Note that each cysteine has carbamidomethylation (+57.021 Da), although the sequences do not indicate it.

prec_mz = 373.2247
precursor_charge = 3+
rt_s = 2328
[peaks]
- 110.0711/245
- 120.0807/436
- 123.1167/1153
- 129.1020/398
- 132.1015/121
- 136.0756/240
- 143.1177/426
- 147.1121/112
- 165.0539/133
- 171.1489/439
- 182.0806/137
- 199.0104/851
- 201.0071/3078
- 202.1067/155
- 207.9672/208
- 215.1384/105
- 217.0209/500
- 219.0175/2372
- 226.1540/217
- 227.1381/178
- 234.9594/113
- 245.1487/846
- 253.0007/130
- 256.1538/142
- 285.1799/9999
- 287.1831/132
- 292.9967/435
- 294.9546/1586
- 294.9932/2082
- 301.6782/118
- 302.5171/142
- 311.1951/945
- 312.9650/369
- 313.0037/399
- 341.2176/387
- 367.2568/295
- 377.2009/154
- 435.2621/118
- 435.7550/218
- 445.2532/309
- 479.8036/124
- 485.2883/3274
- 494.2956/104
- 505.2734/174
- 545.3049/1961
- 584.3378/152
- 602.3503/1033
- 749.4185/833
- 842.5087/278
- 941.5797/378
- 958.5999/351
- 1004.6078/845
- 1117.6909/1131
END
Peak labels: 120.0807 immonium F, 129.1020 y1-H2O, 147.1121 y1, 171.1489 a2, 301.6782 y5++, 377.2009 y3, 584.3378 y5-H2O, 602.3503 y5, 749.4185 y6, 842.5087 b8
Best match: VVAVFPKTEK (confidence 0.90)
Modified residues: none
Formula: C53H88N12O14
Calculated mass: 1116.6543 Da
Error: -1.8 ppm
Explained intensity: 10%
Cleavages seen: 5 of 9
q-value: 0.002
From protein: Ribonuclease P protein subunit p30 (RPP30, P78346)

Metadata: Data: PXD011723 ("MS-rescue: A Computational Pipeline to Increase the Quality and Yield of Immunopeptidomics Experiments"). Organism: Homo sapiens. These are peptides measured without any protease digest. The peptides were measured on Orbitrap Fusion Lumos.